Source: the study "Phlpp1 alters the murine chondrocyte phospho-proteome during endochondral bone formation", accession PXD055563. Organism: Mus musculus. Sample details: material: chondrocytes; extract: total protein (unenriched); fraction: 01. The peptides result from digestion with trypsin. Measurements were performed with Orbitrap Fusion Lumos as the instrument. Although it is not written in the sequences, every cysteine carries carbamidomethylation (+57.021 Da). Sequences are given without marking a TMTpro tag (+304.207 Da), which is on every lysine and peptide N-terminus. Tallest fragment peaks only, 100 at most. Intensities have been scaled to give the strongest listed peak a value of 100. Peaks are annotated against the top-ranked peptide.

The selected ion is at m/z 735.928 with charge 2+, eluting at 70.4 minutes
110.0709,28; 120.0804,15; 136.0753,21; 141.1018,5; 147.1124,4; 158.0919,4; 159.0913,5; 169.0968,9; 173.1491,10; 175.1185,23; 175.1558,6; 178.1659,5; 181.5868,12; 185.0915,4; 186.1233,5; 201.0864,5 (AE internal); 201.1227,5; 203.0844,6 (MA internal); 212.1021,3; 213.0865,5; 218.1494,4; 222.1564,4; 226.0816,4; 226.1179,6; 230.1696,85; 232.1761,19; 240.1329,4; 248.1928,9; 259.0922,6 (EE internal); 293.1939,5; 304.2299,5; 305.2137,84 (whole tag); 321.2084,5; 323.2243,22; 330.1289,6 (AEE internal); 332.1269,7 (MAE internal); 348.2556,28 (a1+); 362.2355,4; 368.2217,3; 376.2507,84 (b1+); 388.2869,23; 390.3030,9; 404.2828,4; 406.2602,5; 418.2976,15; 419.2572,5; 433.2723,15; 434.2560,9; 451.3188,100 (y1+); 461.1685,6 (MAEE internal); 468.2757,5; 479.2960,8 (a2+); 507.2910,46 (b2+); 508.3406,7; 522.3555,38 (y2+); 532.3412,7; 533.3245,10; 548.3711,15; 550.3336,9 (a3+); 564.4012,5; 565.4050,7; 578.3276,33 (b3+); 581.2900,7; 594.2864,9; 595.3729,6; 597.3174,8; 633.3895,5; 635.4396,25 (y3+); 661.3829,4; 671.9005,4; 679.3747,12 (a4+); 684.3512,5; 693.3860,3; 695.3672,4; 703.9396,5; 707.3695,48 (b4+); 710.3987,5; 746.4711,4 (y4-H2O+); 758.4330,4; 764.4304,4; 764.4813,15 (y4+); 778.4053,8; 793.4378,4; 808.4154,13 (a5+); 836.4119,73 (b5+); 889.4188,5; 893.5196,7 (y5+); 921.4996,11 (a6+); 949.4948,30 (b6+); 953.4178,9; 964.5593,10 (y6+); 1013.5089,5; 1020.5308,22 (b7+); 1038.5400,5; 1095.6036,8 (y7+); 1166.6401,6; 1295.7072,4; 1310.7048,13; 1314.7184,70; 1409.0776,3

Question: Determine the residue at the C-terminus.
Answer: The residue is lysine (K).

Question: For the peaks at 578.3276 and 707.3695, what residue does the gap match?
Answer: The peaks are 129.0419 apart, matching glutamate (E) with residue mass 129.0426.

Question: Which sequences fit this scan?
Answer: AMAEELAK [very strong, 99%]

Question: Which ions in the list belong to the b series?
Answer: b1, b2, b3, b4, b5, b6 and b7.

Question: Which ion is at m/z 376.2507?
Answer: The annotation at m/z 376.2507 is b1+, which stands for the first residue (A), charge 1+.

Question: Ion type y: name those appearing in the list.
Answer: y1, y2, y3, y4, y5, y6 and y7.

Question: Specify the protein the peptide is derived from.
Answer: FAST kinase domain-containing protein 4 (Tbrg4, Q91YM4), residues 623 to 630.